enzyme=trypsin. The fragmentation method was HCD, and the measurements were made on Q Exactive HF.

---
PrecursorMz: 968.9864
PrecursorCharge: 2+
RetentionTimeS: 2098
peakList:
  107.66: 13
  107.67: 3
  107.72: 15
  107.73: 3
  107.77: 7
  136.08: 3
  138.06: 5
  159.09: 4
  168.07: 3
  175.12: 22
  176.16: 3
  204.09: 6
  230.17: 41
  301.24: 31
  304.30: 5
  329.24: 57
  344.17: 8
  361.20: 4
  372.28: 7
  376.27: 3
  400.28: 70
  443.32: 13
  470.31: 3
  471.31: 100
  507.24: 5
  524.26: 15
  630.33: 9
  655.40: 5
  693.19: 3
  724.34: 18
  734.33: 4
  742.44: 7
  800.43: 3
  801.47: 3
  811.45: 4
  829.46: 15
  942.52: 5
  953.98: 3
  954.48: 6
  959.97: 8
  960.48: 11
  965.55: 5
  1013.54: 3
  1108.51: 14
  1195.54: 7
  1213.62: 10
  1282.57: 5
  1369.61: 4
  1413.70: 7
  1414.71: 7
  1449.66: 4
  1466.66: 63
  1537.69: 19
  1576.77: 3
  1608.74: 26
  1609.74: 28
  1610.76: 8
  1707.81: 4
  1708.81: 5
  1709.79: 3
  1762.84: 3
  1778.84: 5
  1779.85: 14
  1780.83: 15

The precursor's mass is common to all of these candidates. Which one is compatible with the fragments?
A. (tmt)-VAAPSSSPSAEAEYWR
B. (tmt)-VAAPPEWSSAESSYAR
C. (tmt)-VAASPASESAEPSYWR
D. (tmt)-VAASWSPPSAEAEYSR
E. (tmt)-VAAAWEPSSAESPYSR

A fits best.

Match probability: 99%
Annotation: 136.08 Imm-Y | 159.09 Imm-W | 175.12 y1 | 230.17 whole tag | 301.24 a1 | 329.24 b1 | 344.17 y2-NH3 | 361.20 y2 | 372.28 a2 | 400.28 b2 | 443.32 a3 | 471.31 b3 | 507.24 y3-NH3 | 524.26 y3 | 655.40 b5 | 724.34 y5 | 742.44 b6 | 801.47 a7 | 811.45 b7-H2O | 829.46 b7 | 959.97 precursor-H2O 2+ | 960.48 precursor-NH3 2+ | 1013.54 b9 | 1108.51 y9 | 1195.54 y10 | 1213.62 b11 | 1282.57 y11 | 1369.61 y12 | 1413.70 b13 | 1414.71 b13 M+1 | 1466.66 y13 | 1537.69 y14 | 1576.77 b14 | 1608.74 y15 | 1609.74 y15 M+1 | 1762.84 b15